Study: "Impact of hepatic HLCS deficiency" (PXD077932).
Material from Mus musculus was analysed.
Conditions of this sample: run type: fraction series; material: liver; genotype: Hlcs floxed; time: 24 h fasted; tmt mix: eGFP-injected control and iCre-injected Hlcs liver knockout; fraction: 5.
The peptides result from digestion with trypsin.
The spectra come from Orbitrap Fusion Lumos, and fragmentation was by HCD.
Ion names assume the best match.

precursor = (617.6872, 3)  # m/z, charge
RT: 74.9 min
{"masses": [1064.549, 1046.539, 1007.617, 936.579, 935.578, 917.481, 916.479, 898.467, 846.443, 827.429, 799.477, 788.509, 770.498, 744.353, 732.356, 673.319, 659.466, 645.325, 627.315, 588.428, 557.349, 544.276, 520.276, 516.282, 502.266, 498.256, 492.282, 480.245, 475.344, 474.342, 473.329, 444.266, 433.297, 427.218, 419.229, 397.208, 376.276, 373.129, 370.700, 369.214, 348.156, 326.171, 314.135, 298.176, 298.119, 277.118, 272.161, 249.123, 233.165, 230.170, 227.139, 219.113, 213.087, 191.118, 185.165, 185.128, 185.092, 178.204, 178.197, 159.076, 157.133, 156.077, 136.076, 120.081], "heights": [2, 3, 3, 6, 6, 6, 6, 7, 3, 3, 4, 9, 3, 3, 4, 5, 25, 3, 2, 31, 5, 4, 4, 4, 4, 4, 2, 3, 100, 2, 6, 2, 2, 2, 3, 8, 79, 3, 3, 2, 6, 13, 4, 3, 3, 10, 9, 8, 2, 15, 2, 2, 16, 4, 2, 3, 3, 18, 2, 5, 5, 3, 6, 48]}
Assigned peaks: 376.276 [y1] | 475.344 [y2] | 588.428 [y3] | 659.466 [y4] | 788.509 [y5] | 935.578 [y6] | 159.076 [b2] | 272.161 [b3] | 419.229 [b4] | 520.276 [b5] | 732.356 [b7] | 916.479 [b9] | 770.498 [y5-H2O] | 502.266 [b5-H2O] | 827.429 [b8-H2O] | 898.467 [b9-H2O] | 492.282 [a5] | 157.133 [int LA-CO] | 185.092 [int PD-CO] | 185.128 [int LA] | 191.118 [int AF-CO] | 213.087 [int PD] | 219.113 [int AF] | 249.123 [int FT] | 277.118 [int FE] | 314.135 [int TPD] | 326.171 [int PDL] | 348.156 [int AFE] | 397.208 [int PDLA] | 427.218 [int TPDL] | 544.276 [int PDLAF] | 673.319 [int PDLAFE] | 120.081 [Imm-F] | 230.170 [cleaved tag] | 917.481 [b9 M+1] | 936.579 [y6 M+1]
First choice: TGLFTPDLAFEAIVK(tmt)
P(correct): 99%
Formula: C85[13C]4H140N17[15N]O24 | Theoretical neutral mass: 1850.0392 Da | Error: +0.3 ppm | Explained intensity: 82% | Backbone bonds with an ion: 11 of 14